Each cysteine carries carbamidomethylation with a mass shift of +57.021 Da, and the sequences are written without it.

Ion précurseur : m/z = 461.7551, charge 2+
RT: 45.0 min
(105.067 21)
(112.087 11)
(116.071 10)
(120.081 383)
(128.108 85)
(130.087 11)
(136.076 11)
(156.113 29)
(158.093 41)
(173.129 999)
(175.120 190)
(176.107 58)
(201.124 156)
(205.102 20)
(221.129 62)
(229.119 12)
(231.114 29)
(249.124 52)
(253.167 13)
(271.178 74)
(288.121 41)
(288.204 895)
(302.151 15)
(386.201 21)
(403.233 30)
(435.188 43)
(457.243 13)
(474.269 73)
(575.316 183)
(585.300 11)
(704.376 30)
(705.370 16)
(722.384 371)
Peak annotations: 175.120 y_1 +R; 288.204 y_2 +I; 403.233 y_3 +D; 474.269 y_4 +A; 575.316 y_5 +T; 722.384 y_6 +F; 201.124 b_2 +SI; 158.093 y_1-NH3; 271.178 y_2-NH3; 386.201 y_3-NH3; 457.243 y_4-NH3; 704.376 y_6-H2O; 173.129 a_2; 221.129 internal FT-CO; 229.119 internal DI; 231.114 internal FT-H2O; 249.124 internal FT; 288.121 internal TAD; 435.188 internal FTAD; 112.087 imm. R-NH3; 120.081 imm. F
Assignment: SIFTADIR
Confidence: very high, 99%
Modifications: none; Bond coverage: 6 of 7; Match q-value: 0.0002; From protein: FecR protein domain-containing protein (HMPREF9195_01861, A0AA87TEE5); Residues: 847-854; Measured neutral mass: 921.496 Da

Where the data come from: Sample details: material: cell pellet. Protease: trypsin. Acquired on Q Exactive.